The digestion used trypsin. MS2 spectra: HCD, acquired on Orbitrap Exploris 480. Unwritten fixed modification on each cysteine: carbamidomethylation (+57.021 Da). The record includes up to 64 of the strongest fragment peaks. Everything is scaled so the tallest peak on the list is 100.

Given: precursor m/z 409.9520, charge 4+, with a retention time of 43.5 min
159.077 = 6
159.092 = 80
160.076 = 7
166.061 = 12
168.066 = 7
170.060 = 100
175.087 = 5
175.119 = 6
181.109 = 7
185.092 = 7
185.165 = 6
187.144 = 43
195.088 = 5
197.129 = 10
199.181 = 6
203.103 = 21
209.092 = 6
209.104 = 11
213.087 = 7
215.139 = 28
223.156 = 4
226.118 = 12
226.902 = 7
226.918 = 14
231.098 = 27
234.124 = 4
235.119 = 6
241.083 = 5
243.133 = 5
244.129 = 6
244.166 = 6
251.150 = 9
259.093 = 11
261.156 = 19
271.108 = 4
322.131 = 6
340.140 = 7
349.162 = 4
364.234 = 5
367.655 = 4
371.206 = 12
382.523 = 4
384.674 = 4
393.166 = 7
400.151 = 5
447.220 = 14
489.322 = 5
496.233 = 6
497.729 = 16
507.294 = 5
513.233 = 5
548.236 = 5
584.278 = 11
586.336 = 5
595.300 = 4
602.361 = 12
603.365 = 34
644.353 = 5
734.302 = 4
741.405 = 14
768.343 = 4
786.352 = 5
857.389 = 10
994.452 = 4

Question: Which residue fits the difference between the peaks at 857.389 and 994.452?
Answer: They sit 137.063 apart, and that matches histidine (H) (residue mass 137.059).

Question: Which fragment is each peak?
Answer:
  261.156 y2
  447.220 y4
  584.278 y5
  786.352 y6
  857.389 y7
  994.452 y8
  497.729 y8++
  244.129 y2-NH3
  768.343 y6-H2O
  384.674 y6-H2O++
  364.234 internal IIH
  548.236 internal HAW(+15.99)H
  159.092 Imm-W

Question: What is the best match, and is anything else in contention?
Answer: WTEIIHAW(+15.99)HGENK
Confidence: high, 90%

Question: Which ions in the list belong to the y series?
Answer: y2, y4, y5, y6, y7 and y8.